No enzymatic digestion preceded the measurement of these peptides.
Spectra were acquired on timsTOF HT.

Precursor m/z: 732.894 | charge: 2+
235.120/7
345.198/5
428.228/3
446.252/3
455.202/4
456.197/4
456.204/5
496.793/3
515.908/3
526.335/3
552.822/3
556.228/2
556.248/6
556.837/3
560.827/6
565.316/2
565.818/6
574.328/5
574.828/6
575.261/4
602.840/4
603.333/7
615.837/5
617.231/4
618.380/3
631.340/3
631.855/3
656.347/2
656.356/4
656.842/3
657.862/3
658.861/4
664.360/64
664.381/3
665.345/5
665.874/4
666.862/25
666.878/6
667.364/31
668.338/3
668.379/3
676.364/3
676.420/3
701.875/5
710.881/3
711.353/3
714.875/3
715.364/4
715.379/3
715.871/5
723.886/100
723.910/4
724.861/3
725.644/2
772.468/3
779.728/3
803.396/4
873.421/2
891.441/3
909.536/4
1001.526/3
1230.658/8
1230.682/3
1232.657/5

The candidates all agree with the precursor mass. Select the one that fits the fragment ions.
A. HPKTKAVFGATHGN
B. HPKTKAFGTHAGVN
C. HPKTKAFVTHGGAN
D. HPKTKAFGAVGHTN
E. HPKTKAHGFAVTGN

Answer C: HPKTKAFVTHGGAN. The b and y ion matches total 9 for A, 7 for B, 13 for C, 7 for D and 7 for E.

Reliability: 99%
Fragment matches:
mz,ion
455.202,y5
556.248,y6 +T
873.421,y9 +AFV
1001.526,y10 +K
1230.658,y12 +KT
615.837,y12^2
664.360,y13^2 +P
235.120,b2 +HP
909.536,b8
574.328,b10^2 +TH
602.840,b11^2 +G
631.340,b12^2 +G
666.862,b13^2 +A
345.198,b3-H2O
446.252,b4-H2O
496.793,b9-H2O^2
565.316,b10-H2O^2
565.818,b10-NH3^2
657.862,b13-H2O^2
723.886,p-H2O^2
526.335,internal PKTKA
574.828,b10^2 iso1
667.364,b13^2 iso1